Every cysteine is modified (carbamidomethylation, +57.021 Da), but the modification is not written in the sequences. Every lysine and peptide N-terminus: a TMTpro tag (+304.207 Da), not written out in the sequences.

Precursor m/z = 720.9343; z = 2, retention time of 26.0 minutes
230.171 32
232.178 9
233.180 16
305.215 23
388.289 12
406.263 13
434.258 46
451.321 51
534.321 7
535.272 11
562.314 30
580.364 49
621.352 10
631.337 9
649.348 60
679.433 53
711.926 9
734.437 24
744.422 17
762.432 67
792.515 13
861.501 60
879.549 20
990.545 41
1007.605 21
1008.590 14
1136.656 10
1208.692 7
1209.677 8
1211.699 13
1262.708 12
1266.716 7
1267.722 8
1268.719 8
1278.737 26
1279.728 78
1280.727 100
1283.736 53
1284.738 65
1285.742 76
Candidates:
* EQSIVEK: very high
Modified residues: only the fixed ones
Molecular formula: C51[13C]14H111N11[15N]4O20
Calculated mass: 1439.8481 Da
Explained intensity: 52%
Cleavages seen: 6 of 6
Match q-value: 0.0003
Protein: N(6)-adenosine-methyltransferase catalytic subunit METTL3 (METTL3, Q86U44)
Position in protein: 257-263
Organism: Homo sapiens
Measured neutral mass: 1439.854 Da
Fragment assignments:
  305.215 intact tag
  406.263 a(1)
  434.258 b(1)
  451.321 y(1)
  534.321 a(2)
  562.314 b(2)
  580.364 y(2)
  621.352 a(3)
  631.337 b(3)-H2O
  649.348 b(3)
  679.433 y(3)
  711.926 p-H2O²⁺
  734.437 a(4)
  744.422 b(4)-H2O
  762.432 b(4)
  792.515 y(4)
  861.501 b(5)
  879.549 y(5)
  990.545 b(6)
  1007.605 y(6)

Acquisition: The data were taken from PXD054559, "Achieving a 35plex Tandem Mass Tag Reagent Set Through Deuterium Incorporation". The specimen is from Homo sapiens. Experimental condition: material: cells. Proteolysis: trypsin. The fragments were produced by HCD.